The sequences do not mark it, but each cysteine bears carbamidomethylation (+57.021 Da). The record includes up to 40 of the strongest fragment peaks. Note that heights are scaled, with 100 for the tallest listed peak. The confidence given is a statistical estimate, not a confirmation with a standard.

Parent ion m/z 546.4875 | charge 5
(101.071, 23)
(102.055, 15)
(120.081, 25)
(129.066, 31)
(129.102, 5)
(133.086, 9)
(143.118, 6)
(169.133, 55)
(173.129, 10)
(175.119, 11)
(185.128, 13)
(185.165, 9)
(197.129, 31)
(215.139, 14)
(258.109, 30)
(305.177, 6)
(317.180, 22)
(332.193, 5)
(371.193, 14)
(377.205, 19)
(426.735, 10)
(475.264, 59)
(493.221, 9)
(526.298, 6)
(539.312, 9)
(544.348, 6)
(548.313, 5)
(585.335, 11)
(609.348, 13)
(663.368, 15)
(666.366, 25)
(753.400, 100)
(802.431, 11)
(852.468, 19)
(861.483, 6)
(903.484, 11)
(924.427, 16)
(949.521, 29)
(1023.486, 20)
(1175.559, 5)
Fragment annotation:
175.119 → y1 +R
609.348 → y5
305.177 → y5^2
666.366 → y6 +G
753.400 → y7 +S
377.205 → y7^2
852.468 → y8 +V
426.735 → y8^2
949.521 → y9 +P
475.264 → y9^2
317.180 → y9^3
129.066 → b2 +GA
258.109 → b3 +E
371.193 → b4 +I
1175.559 → b11
101.071 → a2
169.133 → int(VP-CO)
197.129 → int(VP)
102.055 → immonium E
120.081 → immonium F
Matches:
  GAEIVADTFRDFAVSTVPVSGPSHLR - 90%
Mods: none | Monoisotopic mass: 2727.3980 Da | Matched intensity: 74% | Bond coverage: 10 of 25 | Protein's organism: Homo sapiens

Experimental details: Sample organism: Homo sapiens. Sample conditions: material: prostate tissue, FFPE radical prostatectomy; extract: whole cell protein extract, FASP digest; method: super-SILAC spike-in, SAX fractionation, Q Exactive. Peptides were generated by digestion with trypsin. Which fragmentation method? HCD.